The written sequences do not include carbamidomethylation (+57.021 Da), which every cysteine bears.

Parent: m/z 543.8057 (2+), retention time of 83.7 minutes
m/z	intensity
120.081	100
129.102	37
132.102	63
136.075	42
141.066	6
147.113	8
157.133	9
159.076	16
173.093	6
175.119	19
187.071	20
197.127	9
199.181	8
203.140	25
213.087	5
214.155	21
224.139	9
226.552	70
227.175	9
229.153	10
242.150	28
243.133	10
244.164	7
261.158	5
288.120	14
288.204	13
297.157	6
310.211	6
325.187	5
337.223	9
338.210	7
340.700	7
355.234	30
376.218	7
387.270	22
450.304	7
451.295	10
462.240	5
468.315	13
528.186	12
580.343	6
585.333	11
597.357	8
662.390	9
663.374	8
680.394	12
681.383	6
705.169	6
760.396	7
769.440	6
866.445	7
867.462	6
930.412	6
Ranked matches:
1. QIIIETADAL 0.99
Molecular formula: C48H83N11O17
Calculated monoisotopic mass: 1085.5968 Da
Precursor mass error: +0.0 ppm
Bonds covered: 7 of 9
Protein: Pyruvate, phosphate dikinase (CBS1_01605, A0ABX5QQD2)
Location: 725-734
What each peak is:
ion	m/z
y(1)	132.102
y(2)	203.140
b(2)	242.150
b(3)	355.234
b(4)	468.315
b(5)	597.357
b(7)	769.440
b(2)-H2O	224.139
b(3)-H2O	337.223
b(3)-NH3	338.210
b(4)-H2O	450.304
b(4)-NH3	451.295
b(5)-NH3	580.343
b(6)-H2O	680.394
b(6)-NH3	681.383
b(8)-H2O	866.445
b(8)-NH3	867.462
a(2)	214.155
int(TAD)	288.120

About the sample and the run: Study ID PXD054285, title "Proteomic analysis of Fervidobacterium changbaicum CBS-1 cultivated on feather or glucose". Taxonomy: Fervidobacterium changbaicum. Comparative shotgun proteomics of the thermophilic bacterium Fervidobacterium changbaicum CBS-1 grown anaerobically on chicken feather or glucose as sole carbon source. Cellular proteome and exoproteome were analysed to find enzymes involved in feather keratin degradation. Sample details: strain: CBS-1; genome: CP026721. The peptides come from proteins digested with trypsin. Instrument = Orbitrap Exploris 480.